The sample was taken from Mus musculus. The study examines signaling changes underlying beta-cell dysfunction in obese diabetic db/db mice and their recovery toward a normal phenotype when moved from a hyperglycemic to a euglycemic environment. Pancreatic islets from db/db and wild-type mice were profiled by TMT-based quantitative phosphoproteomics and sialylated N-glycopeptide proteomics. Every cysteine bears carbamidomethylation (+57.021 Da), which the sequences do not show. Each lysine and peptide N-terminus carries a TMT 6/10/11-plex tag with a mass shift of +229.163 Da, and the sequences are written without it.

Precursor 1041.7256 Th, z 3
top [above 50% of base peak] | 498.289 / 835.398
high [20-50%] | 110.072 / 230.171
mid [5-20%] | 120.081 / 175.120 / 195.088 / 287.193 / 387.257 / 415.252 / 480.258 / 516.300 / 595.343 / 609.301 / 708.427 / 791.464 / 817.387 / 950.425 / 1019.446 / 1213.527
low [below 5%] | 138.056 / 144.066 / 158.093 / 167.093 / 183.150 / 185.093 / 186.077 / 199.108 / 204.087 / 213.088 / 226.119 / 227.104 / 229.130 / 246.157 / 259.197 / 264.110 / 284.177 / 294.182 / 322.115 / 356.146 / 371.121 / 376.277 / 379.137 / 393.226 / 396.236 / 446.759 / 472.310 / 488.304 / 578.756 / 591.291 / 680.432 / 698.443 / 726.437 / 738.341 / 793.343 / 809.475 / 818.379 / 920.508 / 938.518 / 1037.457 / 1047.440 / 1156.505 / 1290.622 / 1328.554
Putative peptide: GQT(ph)PLT(ph)EGS(ph)EDLDGHS(ph)DPEESFAR, 99%
Modifications: phosphorylation on T3, phosphorylation on T6, phosphorylation on S9 and phosphorylation on S16
Elemental formula: C114[13C]4H184N31[15N]O59P4
Calculated monoisotopic mass: 3122.1436 Da
Explained intensity: 78%
Protein match: Reticulophagy regulator 3 (Retreg3, Q9CQV4)
Species: Mus musculus
Observed mass: 3122.155 Da
Residues whose order the peaks leave open: T3-S16
Fragment assignments:
- immonium H, 110.072
- immonium F, 120.081
- y1-NH3, 158.093
- internal GH-CO, 167.093
- y1, 175.120
- internal DP-CO, 185.093
- internal GH, 195.088
- internal PE-CO, 199.108
- internal DP, 213.088
- internal PE, 227.104
- y2-NH3, 229.130
- whole tag, 230.171
- y2, 246.157
- a1, 259.197
- b1, 287.193
- internal PEE, 356.146
- a2, 387.257
- y3, 393.226
- b2, 415.252
- y4, 480.258
- b3-H3PO4, 498.289
- y10-H3PO4^2, 578.756
- y5-H2O, 591.291
- b4-H3PO4, 595.343
- y5, 609.301
- b5-H3PO4, 708.427
- y6, 738.341
- y7-H2O, 817.387
- y7-H2O 13C, 818.379
- y7, 835.398
- y8, 950.425
- y9-H3PO4, 1019.446
- y10-H3PO4, 1156.505
- y11-H3PO4, 1213.527
- y12-H3PO4, 1328.554